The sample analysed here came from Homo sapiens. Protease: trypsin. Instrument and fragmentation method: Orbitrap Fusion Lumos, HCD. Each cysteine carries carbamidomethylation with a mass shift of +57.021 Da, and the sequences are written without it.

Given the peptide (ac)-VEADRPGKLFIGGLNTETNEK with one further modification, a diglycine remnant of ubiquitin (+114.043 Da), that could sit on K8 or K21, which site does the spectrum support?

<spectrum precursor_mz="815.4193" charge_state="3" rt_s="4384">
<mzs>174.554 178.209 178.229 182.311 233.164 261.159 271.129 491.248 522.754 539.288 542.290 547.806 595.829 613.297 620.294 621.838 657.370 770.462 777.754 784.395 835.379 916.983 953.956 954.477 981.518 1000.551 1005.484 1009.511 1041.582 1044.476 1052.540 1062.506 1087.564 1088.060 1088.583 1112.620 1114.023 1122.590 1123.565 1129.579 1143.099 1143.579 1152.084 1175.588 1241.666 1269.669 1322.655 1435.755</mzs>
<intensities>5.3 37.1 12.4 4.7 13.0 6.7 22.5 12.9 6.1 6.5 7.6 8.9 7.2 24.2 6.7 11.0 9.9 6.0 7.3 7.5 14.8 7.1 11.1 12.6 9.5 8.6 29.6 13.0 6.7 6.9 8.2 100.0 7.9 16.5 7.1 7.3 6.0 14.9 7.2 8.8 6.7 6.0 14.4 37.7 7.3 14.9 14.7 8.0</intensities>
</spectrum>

The site turns out to be K8: (ac)-VEADRPGK(gg)LFIGGLNTETNEK. The ions y9 at 1005.484, b9 at 1122.590 and y11 at 1175.588 fit K8 and not K21.

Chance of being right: 99%
Ions assigned:
mz,ion
1062.506,y10
1175.588,y11
1005.484,y9
613.297,b5
271.129,b2
1088.060,y19++ isotope
1122.590,b9
1269.669,b10
835.379,y7
1322.655,y12
1152.084,y20++
1009.511,b8
233.164,internal LF-CO
491.248,y4
657.370,internal PGK(gg)LF
981.518,a8
1435.755,y13
1087.564,y19++
1241.666,a10
261.159,internal LF
620.294,y5
522.754,y10-H2O++
1143.579,y20-NH3++